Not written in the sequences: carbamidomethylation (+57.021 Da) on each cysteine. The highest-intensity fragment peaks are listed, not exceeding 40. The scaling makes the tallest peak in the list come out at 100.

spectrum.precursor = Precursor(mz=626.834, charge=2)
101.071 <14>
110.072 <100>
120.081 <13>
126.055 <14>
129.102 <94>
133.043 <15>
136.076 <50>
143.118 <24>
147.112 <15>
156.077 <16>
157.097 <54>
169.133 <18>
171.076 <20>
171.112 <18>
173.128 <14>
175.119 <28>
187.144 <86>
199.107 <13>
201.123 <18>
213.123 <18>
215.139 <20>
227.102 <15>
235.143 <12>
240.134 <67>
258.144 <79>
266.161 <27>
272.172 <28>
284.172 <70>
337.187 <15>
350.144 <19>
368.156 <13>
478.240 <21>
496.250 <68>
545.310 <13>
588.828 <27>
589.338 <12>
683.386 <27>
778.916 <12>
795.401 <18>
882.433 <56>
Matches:
1. GVTISGLEPDHK	0.99
Mods: none
Formula: C54H89N15O19
Calculated monoisotopic mass: 1251.6459 Da
Explained intensity: 71%
Bond coverage: 7 of 11
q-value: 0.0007
Protein: Tenascin-X (TNXB, P22105)
Taxon: Homo sapiens
Termini: one end was not made by the enzyme
Stretches of unproven order: G1-V2, G6-E8, P9-D10
Explained peaks: imm H at 110.07, a2 at 129.10, internal-GL-CO at 143.12, y1 at 147.11, b2 at 157.10, internal-GL at 171.11, internal-VT-CO at 173.13, internal-TI-CO at 187.14, internal-EP-CO at 199.11, internal-VT at 201.12, internal-TI at 215.14, internal-EP at 227.10, b3-H2O at 240.13, b3 at 258.14, y2-H2O at 266.16, y2 at 284.17, internal-PDH at 350.14, y4-H2O at 478.24, y4 at 496.25, y7 at 795.40, y8 at 882.43

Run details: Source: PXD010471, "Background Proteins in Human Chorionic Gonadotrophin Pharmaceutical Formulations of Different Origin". Biological source: Homo sapiens. The protease used was trypsin. Instrument: Q Exactive; fragmentation: HCD.